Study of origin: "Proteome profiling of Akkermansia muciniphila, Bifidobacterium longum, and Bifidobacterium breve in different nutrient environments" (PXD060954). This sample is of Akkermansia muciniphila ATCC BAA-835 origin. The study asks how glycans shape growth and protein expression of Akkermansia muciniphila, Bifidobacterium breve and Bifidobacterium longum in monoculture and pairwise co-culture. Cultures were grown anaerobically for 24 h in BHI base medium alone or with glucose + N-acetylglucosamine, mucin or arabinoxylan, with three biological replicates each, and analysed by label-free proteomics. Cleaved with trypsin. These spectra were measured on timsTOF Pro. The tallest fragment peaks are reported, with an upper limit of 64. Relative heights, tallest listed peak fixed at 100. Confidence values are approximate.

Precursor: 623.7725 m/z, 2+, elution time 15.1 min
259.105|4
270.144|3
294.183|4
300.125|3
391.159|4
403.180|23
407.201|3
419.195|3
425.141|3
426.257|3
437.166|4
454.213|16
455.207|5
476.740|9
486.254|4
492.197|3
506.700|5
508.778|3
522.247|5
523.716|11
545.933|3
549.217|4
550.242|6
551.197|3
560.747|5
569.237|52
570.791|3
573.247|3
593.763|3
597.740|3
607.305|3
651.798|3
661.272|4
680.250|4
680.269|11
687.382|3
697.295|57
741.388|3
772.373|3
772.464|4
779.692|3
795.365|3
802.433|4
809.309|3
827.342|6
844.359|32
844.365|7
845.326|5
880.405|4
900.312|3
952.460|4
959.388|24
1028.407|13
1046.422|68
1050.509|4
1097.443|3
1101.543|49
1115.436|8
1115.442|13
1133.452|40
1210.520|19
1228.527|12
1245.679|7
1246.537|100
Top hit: LSSDFQDC[+57.0215]FK, 0.99
Modifications: carbamidomethylation on C8
Molecular formula: C54H79N13O19S
Intensity explained: 63%
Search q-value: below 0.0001
Protein match: Endonuclease/exonuclease/phosphatase domain-containing protein (Amuc_1226, B2URG6)
Taxon: Akkermansia muciniphila
Order not shown by the fragments: F9-K10
What each peak is:
259.105|4 [?]
270.144|3 [b3-H2O]
294.183|4 [y2]
300.125|3 [?]
391.159|4 [int. DFQ]
403.180|23 [b4]
407.201|3 [?]
419.195|3 [?]
425.141|3 [?]
426.257|3 [?]
437.166|4 [int. SSDF]
454.213|16 [y3]
455.207|5 [?]
476.740|9 [?]
486.254|4 [?]
492.197|3 [?]
506.700|5 [?]
508.778|3 [?]
522.247|5 [?]
523.716|11 [y8++]
545.933|3 [?]
549.217|4 [?]
550.242|6 [b5]
551.197|3 [?]
560.747|5 [?]
569.237|52 [y4]
570.791|3 [?]
573.247|3 [?]
593.763|3 [?]
597.740|3 [?]
607.305|3 [?]
651.798|3 [?]
661.272|4 [b6-NH3]
680.250|4 [?]
680.269|11 [y5-NH3]
687.382|3 [?]
697.295|57 [y5]
741.388|3 [?]
772.373|3 [?]
772.464|4 [?]
779.692|3 [?]
795.365|3 [?]
802.433|4 [?]
809.309|3 [?]
827.342|6 [y6-NH3]
844.359|32 [?]
844.365|7 [y6]
845.326|5 [?]
880.405|4 [?]
900.312|3 [?]
952.460|4 [?]
959.388|24 [y7]
1028.407|13 [y8-H2O]
1046.422|68 [y8]
1050.509|4 [?]
1097.443|3 [?]
1101.543|49 [?]
1115.436|8 [?]
1115.442|13 [y9-H2O]
1133.452|40 [y9]
1210.520|19 [?]
1228.527|12 [?]
1245.679|7 [?]
1246.537|100 [prec]